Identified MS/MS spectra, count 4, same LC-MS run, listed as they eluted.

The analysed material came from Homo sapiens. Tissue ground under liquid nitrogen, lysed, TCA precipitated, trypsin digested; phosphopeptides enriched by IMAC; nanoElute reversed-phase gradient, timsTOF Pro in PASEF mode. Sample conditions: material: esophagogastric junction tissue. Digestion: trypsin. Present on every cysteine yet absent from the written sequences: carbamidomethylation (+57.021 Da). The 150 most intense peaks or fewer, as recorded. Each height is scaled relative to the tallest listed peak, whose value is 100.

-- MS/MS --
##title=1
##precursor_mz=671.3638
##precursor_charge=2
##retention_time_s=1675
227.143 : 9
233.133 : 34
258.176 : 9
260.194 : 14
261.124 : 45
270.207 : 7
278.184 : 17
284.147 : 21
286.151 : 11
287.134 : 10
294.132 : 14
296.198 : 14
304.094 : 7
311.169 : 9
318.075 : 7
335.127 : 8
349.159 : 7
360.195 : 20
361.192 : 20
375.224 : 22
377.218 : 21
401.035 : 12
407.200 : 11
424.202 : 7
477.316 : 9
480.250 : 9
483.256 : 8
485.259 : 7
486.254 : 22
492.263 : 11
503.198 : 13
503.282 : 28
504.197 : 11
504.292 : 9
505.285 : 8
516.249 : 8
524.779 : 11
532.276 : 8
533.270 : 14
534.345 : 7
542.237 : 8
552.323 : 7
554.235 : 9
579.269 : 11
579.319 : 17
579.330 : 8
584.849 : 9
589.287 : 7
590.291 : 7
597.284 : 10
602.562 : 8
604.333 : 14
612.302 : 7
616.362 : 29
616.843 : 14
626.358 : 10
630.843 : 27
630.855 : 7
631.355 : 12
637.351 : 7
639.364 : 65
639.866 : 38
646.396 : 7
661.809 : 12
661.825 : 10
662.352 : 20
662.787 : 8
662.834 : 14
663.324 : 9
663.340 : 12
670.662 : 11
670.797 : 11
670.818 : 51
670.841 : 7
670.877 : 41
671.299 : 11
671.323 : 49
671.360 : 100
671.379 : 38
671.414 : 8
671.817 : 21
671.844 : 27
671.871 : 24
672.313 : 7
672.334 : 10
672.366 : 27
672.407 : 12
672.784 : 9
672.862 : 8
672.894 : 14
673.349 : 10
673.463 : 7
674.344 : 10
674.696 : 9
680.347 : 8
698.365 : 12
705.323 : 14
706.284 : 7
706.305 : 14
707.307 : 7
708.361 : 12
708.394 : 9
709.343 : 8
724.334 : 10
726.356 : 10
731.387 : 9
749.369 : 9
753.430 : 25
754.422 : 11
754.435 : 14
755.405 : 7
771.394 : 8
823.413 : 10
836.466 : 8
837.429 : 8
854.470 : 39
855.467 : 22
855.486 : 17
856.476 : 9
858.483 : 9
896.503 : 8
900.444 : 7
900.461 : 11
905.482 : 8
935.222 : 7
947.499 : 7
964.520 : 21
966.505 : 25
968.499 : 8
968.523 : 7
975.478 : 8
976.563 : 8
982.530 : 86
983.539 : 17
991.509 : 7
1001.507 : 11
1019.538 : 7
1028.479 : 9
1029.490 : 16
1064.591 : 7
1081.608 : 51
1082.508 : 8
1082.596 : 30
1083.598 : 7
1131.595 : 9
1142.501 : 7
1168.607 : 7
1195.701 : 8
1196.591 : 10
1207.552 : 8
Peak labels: 671.360 [precursor++]; 982.530 [y8]; 639.364 [precursor-CH4SO++]; 1081.608 [y9]; 261.124 [b2]; 854.470 [y7]; 639.866 [precursor-CH4SO++ 13C]; 233.133 [a2]; 616.362 [y5]; 503.282 [y4]; 753.430 [y6]; 375.224 [y3]; 855.467 [y7 13C]; 486.254 [y4-NH3]; 964.520 [y8-H2O]; 377.218 [y6++]; 360.195 [b3]; 662.352 [precursor-H2O++]; 983.539 [y8 13C]; 260.194 [y2]; 296.198 [b3-CH4SO]; 754.435 [y6 13C]; 698.365 [a6]; 708.361 [b6-H2O]; 726.356 [b6]; 856.476 [y7 13C2]; 483.256 [y8-NH3++]; 709.343 [b6-NH3]; 836.466 [y7-H2O]; 1082.508 [b9]; 1064.591 [y9-NH3]
Rank 1: M[+15.9949]LVQTHLQDLK
Est. probability: 99%

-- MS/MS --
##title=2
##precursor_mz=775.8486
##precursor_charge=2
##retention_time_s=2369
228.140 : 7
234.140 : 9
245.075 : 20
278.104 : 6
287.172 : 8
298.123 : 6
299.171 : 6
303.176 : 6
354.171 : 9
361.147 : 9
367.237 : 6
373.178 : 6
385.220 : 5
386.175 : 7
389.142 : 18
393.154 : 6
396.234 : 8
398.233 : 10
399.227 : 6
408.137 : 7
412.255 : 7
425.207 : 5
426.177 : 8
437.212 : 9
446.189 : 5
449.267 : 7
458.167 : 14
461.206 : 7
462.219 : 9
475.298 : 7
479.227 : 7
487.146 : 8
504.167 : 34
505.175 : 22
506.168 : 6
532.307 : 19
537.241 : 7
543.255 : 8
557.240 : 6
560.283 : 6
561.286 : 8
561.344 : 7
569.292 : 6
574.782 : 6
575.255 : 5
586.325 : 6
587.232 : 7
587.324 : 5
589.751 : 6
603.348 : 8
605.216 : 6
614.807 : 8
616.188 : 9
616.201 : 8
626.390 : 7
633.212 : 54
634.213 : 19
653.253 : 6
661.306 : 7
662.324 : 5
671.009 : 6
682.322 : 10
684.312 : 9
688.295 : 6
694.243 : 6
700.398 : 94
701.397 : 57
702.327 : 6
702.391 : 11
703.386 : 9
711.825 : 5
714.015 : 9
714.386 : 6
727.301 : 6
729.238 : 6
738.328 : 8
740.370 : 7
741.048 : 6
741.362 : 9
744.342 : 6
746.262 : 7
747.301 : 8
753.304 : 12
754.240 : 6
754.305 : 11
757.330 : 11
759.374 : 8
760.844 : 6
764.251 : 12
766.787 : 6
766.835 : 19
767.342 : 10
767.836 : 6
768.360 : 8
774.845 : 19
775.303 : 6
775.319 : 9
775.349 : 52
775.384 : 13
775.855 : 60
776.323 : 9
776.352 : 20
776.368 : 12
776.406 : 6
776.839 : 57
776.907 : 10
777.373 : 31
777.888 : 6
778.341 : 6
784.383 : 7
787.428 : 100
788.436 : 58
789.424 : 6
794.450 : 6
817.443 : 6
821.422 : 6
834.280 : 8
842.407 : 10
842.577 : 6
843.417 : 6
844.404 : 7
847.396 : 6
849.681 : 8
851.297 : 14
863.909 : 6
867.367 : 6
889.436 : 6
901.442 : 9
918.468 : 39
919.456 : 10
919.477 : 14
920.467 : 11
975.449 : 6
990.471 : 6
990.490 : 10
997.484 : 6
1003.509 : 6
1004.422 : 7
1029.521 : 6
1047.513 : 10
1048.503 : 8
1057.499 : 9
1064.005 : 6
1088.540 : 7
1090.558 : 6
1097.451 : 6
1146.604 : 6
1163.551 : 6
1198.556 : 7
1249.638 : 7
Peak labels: 787.428 [y8]; 700.398 [y7]; 788.436 [y8 13C]; 701.397 [y7 13C]; 633.212 [b5]; 918.468 [y9]; 504.167 [b4]; 505.175 [b4 13C]; 245.075 [internal DE]; 532.307 [y5]; 634.213 [b5 13C]; 766.835 [precursor-H2O++]; 389.142 [b3]; 851.297 [b7]; 919.477 [y9 13C]; 764.251 [b6]; 767.342 [precursor-H2O++ 13C]; 1047.513 [y10]; 616.188 [b5-NH3]; 361.147 [a3]; 234.140 [y2]; 901.442 [y9-NH3]; 487.146 [b4-NH3]; 603.348 [y6]; 408.137 [internal YDE]; 605.216 [a5]; 586.325 [y6-NH3]; 299.171 [internal GQI]
Rank 1: [-17.0265]-QNYDEMSPAGQISK
Est. probability: 99%

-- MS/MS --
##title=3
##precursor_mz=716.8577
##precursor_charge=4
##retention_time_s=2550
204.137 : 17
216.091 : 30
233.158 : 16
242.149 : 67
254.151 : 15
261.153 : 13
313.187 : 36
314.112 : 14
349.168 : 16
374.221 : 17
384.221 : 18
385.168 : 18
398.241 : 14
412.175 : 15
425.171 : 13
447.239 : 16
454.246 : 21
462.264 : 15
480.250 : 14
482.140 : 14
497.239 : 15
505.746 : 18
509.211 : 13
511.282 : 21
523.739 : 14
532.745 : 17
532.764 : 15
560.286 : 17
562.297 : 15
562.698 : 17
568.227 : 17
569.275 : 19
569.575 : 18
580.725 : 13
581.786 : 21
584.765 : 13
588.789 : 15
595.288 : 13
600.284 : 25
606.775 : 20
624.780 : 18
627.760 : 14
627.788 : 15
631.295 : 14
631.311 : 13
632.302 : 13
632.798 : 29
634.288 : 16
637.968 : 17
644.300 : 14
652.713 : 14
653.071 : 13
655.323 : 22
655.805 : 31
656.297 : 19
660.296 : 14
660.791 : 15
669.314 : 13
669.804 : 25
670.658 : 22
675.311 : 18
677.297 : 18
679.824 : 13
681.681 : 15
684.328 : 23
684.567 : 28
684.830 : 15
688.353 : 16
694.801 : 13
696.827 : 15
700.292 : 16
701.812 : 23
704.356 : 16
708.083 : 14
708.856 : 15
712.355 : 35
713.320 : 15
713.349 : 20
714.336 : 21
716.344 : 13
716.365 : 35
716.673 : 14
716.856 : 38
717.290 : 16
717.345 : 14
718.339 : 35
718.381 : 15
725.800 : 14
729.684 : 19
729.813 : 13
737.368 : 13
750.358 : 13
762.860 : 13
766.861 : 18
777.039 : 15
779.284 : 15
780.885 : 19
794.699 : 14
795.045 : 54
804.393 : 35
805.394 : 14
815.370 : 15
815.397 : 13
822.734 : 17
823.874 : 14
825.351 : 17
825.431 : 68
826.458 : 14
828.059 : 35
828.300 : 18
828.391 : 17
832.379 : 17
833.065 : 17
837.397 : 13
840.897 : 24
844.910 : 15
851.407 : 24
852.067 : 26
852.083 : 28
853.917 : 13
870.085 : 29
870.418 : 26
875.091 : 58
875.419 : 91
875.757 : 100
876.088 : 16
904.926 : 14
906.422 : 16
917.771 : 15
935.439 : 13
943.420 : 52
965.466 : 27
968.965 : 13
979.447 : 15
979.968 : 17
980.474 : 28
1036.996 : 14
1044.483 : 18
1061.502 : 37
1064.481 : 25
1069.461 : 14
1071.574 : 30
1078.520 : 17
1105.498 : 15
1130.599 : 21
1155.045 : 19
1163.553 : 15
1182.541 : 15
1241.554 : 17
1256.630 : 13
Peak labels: 875.757 [y24+++ 13C2]; 875.419 [y24+++ 13C]; 825.431 [y7]; 242.149 [b2]; 875.091 [y24+++]; 716.856 [precursor++++]; 313.187 [b3]; 712.355 [y6]; 1071.574 [y9]; 851.407 [y23+++]; 454.246 [y8-NH3++]; 780.885 [b14-H2O++]; 384.221 [b4]; 204.137 [y2]; 876.088 [y24+++ 13C3]; 696.827 [b13++]; 1182.541 [y21-H2O++]; 917.771 [y25+++]; 794.699 [y21+++]; 837.397 [y15++]
Rank 1: LQAAVGTHEHFNSWSAGFVIHHYAGK
Est. probability: 90%

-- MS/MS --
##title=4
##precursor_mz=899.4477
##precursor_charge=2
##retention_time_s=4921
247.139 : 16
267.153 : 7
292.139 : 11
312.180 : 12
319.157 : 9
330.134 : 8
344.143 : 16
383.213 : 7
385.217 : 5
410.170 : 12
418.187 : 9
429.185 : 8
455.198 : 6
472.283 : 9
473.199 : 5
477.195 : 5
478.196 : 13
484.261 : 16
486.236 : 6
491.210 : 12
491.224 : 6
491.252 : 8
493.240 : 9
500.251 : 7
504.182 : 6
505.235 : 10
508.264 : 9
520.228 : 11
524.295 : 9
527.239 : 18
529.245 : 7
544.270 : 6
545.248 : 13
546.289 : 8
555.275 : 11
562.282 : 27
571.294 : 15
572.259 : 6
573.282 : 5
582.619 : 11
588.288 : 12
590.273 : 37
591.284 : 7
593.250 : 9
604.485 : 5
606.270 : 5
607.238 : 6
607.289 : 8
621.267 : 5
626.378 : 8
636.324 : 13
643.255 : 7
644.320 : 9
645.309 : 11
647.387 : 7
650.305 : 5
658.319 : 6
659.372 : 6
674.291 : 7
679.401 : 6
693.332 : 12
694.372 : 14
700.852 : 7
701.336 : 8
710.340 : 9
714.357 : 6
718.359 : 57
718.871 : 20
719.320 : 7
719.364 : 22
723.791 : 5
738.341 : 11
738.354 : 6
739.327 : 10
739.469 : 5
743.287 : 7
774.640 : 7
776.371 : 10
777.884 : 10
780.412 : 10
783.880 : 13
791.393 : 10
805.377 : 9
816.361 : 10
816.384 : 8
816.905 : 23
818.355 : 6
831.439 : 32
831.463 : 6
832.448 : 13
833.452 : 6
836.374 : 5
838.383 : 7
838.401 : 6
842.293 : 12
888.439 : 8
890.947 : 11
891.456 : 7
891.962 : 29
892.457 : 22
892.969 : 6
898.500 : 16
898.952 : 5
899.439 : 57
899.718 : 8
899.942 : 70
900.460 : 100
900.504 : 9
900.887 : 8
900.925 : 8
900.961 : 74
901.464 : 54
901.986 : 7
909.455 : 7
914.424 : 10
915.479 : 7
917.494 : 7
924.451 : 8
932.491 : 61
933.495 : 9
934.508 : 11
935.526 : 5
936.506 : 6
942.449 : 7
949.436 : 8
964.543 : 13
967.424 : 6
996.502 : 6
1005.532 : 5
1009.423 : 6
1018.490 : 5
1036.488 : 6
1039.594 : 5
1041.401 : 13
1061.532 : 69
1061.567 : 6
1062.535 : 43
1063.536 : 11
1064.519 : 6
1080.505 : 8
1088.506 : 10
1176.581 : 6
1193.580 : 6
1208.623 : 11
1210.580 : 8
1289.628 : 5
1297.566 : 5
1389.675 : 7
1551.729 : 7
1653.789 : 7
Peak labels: 899.942 [precursor++ 13C]; 1061.532 [y9]; 932.491 [y8]; 899.439 [precursor++]; 718.359 [y6]; 1062.535 [y9 13C]; 590.273 [b5]; 831.439 [y7]; 562.282 [a5]; 816.905 [y14-H2O++]; 719.364 [y6 13C]; 718.871 [y12++]; 344.143 [internal DDL]; 247.139 [b2]; 484.261 [y4]; 571.294 [y5]; 832.448 [y7 13C]; 312.180 [y2]; 491.210 [internal DDLF]; 1208.623 [y10]; 890.947 [precursor-NH3++]; 1063.536 [y9 13C2]; 776.371 [y13++]; 710.340 [y12-NH3++]; 933.495 [y8 13C]; 949.436 [b8-H2O]; 701.336 [y6-NH3]; 491.252 [internal LFET]; 1080.505 [b9]; 1551.729 [y13]; 891.456 [precursor-NH3++ 13C]; 383.213 [y3]; 915.479 [y8-NH3]; 572.259 [b5-H2O]; 833.452 [y7 13C2]; 967.424 [b8]; 477.195 [b4]
Rank 1: FVDDLFETIFSTAHR
Est. probability: 99%